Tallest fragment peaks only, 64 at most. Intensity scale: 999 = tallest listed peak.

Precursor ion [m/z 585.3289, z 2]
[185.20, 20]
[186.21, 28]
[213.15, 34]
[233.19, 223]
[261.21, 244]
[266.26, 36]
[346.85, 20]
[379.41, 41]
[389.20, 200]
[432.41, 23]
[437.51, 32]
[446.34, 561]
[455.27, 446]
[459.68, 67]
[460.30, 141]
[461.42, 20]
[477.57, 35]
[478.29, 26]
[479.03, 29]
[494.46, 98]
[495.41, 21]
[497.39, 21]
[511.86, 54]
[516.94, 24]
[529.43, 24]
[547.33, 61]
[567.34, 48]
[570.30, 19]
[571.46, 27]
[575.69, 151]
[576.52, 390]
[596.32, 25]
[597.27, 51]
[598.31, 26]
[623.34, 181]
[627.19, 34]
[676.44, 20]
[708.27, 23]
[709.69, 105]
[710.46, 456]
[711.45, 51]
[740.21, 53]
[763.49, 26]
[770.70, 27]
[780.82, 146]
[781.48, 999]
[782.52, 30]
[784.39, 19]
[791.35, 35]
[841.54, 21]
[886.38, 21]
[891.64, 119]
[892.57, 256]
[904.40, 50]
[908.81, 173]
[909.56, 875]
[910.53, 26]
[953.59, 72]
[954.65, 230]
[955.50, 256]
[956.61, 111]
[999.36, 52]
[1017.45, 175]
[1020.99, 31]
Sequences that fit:
1. FLQASEDLLK(+6.02) | 99%
Modifications: a heavy SILAC label on K10
Calculated monoisotopic mass: 1168.6435 Da
Precursor error: -0.2 ppm
Backbone bonds with an ion: 9 of 9
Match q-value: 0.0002
Observed mass: 1168.643 Da
Fragment matches: 266.26: y2, 379.41: y3, 494.46: y4, 623.34: y5, 710.46: y6, 781.48: y7, 909.56: y8, 455.27: y8 2+, 511.86: y9 2+, 261.21: b2, 389.20: b3, 460.30: b4, 547.33: b5, 676.44: b6, 791.35: b7, 904.40: b8, 1017.45: b9, 892.57: y8-NH3, 446.34: y8-H2O 2+, 886.38: b8-H2O, 233.19: a2, 576.52: precursor-H2O 2+, 461.42: b4 isotope, 495.41: y4 isotope, 711.45: y6 isotope, 782.52: y7 isotope, 910.53: y8 isotope

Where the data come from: Taxonomy: Mus musculus. Experimental condition: strain: TtT/GF; material: cultured cells; silac mix: vehicle (light) and TGFβ (heavy); fraction: fraction 4. The sample was digested using trypsin. Analysis was carried out on LTQ Orbitrap. Low-resolution MS/MS; allow 0.5 m/z on fragment masses.